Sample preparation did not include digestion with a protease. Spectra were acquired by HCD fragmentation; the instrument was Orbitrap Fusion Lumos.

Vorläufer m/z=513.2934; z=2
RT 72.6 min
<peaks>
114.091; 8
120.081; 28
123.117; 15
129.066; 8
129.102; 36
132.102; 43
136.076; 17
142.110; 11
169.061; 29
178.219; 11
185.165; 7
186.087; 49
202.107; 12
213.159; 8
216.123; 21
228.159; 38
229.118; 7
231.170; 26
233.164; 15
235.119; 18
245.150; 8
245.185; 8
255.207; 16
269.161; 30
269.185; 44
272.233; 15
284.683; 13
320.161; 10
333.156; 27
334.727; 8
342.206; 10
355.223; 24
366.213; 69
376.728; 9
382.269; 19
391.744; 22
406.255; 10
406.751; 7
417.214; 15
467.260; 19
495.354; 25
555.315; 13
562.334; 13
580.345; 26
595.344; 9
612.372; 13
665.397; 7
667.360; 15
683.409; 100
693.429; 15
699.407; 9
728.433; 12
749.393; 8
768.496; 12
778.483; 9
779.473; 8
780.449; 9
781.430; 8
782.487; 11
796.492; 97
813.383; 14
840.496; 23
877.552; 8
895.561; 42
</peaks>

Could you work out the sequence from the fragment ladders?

The precursor's neutral mass is 1024.572 Da, given m/z 513.2934 and charge 2+.

Reading from the C-terminal end, the y series starts at water plus a proton (19.018):
y1 132.102: +113.084 = L/I
y2 269.161: +137.059 = H
y3 366.213: +97.052 = P
y4 467.260: +101.047 = T
y5 580.345: +113.085 = L/I
y6 693.429: +113.084 = L/I
y7 840.496: +147.067 = F
MH+ - last y ion: 185.08 = a gap that fits A + N, or G + Q (order open)

b series | from N-terminus | start H+ (1.007):
b2 186.087: +185.080 = a gap that fits A + N, or G + Q (order open)
b3 333.156: +147.069 = F

Result: [185.080]FLLTPHL, incomplete where a mass is shown. L = Leu or Ile.

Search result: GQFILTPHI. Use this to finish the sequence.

185.080: GQ, 185.080 by calculation
Calculated mass 1024.571 Da; observed 1024.572 Da.

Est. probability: 0.99
Peak labels:
114.091 y1-H2O
120.081 immonium F
132.102 y1
169.061 b2-NH3
186.087 b2
269.161 y2
333.156 b3
366.213 y3
467.260 y4
562.334 y5-H2O
580.345 y5
693.429 y6
840.496 y7